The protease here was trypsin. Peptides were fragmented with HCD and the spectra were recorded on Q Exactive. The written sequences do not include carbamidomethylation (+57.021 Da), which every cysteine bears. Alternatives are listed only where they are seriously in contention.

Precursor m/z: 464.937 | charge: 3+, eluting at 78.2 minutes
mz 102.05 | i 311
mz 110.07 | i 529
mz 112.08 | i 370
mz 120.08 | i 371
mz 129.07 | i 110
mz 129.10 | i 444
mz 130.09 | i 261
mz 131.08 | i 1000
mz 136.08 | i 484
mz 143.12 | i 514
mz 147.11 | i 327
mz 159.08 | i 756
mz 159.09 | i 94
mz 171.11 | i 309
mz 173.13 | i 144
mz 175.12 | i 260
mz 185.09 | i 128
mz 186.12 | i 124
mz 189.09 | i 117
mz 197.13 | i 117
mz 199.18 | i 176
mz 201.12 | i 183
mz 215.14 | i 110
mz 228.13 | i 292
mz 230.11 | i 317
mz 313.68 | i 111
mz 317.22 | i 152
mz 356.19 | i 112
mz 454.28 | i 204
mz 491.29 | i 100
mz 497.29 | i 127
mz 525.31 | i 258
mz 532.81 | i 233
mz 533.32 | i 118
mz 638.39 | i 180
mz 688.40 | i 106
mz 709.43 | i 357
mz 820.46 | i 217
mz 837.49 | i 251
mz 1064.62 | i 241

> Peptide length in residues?
Length: 14 residues.

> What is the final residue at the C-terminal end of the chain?
Lysine (K).

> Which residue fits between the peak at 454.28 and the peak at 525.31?
A gap of 71.03 fits alanine (A), residue mass 71.04.

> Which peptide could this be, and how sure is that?
  SAAVAK(fo)QALAHGLK (0.90)

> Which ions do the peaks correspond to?
  147.11 y1
  317.22 y3
  454.28 y4
  525.31 y5
  638.39 y6
  709.43 y7
  837.49 y8
  497.29 y9++
  1064.62 y10
  532.81 y10++
  159.08 b2
  230.11 b3
  129.10 y1-H2O
  130.09 y1-NH3
  820.46 y8-NH3
  131.08 a2
  143.12 int(AV-CO)
  171.11 int(AV)
  228.13 int(AK(fo))
  356.19 int(AK(fo)Q)
  110.07 immonium H

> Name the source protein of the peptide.
Aconitate hydratase, mitochondrial (Aco2, Q99KI0), residues 396 to 409.

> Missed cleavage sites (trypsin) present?
Missed sites: 0.

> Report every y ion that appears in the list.
y1, y3, y4, y5, y6, y7, y8, y9 and y10.

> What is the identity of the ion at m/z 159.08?
The ion observed at m/z 159.08 is b2. It represents the first 2 residues (SA), charge 1+.